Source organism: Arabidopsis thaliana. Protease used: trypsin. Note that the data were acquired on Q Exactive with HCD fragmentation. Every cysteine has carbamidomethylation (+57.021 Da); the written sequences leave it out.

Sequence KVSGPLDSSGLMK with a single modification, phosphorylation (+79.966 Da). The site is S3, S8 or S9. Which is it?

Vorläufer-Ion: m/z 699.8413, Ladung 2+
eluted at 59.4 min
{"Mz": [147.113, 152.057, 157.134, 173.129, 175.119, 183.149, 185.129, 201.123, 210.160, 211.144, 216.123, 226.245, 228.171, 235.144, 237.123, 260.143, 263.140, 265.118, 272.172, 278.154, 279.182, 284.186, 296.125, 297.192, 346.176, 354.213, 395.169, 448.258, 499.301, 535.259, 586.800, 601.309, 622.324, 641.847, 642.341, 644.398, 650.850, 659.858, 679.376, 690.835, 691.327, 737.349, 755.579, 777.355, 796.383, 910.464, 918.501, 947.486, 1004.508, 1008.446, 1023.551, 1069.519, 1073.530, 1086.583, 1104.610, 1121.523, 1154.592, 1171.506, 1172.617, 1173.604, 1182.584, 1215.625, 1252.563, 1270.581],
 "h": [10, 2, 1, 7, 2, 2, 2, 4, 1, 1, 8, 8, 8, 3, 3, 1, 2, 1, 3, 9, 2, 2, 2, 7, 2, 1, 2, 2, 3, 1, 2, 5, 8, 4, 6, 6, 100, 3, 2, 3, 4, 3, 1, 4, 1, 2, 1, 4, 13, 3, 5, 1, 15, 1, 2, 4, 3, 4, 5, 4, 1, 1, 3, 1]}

The observation of y6 at 622.324, y9 at 947.486 and y10 at 1004.508 is consistent with S3 and inconsistent with S8. When tested against y6 at 622.324, y9 at 947.486 and y10 at 1004.508, the placement at S3 holds and the placement at S9 does not. Modified at S3: KVS(ph)GPLDSSGLMK.

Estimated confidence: very high, 99%
Peaks accounted for:
ion	m/z
y1	147.113
b2-H2O	210.160
b2-NH3	211.144
b2	228.171
y2-H2O	260.143
y2	278.154
b3-H3PO4	297.192
b4-H3PO4	354.213
b3	395.169
y4	448.258
y12-H3PO4^2	586.800
y6	622.324
precursor-H3PO4^2	650.850
b7-H3PO4	679.376
precursor-H2O^2	690.835
precursor-NH3^2	691.327
y7	737.349
b7	777.355
b10-H3PO4	910.464
y9	947.486
y10	1004.508
b10	1008.446
b11-H3PO4	1023.551
y11-H3PO4	1073.530
b11	1121.523
b12-H3PO4	1154.592
y11	1171.506
b12	1252.563
y12	1270.581